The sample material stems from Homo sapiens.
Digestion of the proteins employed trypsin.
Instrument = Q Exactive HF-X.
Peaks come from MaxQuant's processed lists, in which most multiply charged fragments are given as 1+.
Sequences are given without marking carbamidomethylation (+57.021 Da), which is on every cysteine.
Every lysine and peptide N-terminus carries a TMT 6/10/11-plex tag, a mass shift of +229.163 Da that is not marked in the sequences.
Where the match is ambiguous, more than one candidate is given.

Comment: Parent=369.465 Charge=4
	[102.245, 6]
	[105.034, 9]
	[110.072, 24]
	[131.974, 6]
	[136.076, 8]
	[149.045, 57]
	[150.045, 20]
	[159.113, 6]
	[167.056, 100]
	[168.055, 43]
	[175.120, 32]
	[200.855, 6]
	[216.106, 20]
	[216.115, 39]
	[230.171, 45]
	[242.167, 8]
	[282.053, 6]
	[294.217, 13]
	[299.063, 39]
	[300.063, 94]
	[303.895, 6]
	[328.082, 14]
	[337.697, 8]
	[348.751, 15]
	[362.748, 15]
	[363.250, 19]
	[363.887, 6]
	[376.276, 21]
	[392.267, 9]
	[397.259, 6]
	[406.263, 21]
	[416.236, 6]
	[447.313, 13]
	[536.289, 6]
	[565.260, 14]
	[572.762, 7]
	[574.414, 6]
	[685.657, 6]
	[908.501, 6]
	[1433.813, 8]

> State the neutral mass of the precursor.
Neutral mass = 4 × (m/z − 1.00728) = 1473.831 Da.

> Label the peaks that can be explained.
- 230.171: tag ion
- 175.120: y1
- 110.072: H immonium
- 406.263: b3(2+)
- 362.748: b2(2+)
- 565.260: y5
- 294.217: b1(2+)
- 242.167: b2(3+)
- 397.259: b3-18(2+)

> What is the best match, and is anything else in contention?
KHSVSTSDR, secure

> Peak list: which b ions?
b1, b2 and b3.

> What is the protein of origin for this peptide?
ATP-dependent DNA helicase DDX31 (DDX31, Q9H8H2), residues 183 to 191.